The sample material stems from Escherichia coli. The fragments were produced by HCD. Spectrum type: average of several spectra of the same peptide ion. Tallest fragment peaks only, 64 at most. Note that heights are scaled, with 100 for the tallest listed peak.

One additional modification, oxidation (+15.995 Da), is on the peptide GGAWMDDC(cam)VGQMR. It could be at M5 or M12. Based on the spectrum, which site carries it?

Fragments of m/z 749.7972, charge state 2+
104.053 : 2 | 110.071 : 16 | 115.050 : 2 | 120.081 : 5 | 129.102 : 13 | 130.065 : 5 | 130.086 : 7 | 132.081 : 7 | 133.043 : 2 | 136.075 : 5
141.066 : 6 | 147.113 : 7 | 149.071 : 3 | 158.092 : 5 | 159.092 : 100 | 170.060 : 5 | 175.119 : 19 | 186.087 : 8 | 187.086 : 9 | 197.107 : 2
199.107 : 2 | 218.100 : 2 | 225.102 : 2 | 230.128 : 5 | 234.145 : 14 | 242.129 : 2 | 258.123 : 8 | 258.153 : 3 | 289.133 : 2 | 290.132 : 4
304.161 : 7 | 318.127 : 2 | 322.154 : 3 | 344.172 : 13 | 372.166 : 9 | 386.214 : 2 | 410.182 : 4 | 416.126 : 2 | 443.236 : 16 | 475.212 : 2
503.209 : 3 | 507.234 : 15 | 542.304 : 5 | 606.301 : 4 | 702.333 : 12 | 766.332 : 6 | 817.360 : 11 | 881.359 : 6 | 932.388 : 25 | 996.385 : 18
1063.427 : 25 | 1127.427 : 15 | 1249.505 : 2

Judged by y4 at 507.234, y7 at 881.359 and y8 at 996.385, the fit is to M12 and not to M5. The modified residue is M12: GGAWMDDC(cam)VGQM(ox)R.

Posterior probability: 0.99
What each peak is:
immonium M: 104.053
b2: 115.050
immonium C(cam): 133.043
a3: 158.092
immonium W: 159.092
y1: 175.119
b3: 186.087
AW-CO internal: 230.128
AW internal: 258.123
y2-CH4SO: 258.153
WM-CO internal: 290.132
WM internal: 318.127
y2: 322.154
a4: 344.172
b4: 372.166
y3-CH4SO: 386.214
y4-CH4SO: 443.236
a5: 475.212
b5: 503.209
y4: 507.234
y5-CH4SO: 542.304
y5: 606.301
y6-CH4SO: 702.333
y6: 766.332
y7-CH4SO: 817.360
y7: 881.359
y8-CH4SO: 932.388
y8: 996.385
y9-CH4SO: 1063.427
y9: 1127.427
y10-CH4SO: 1249.505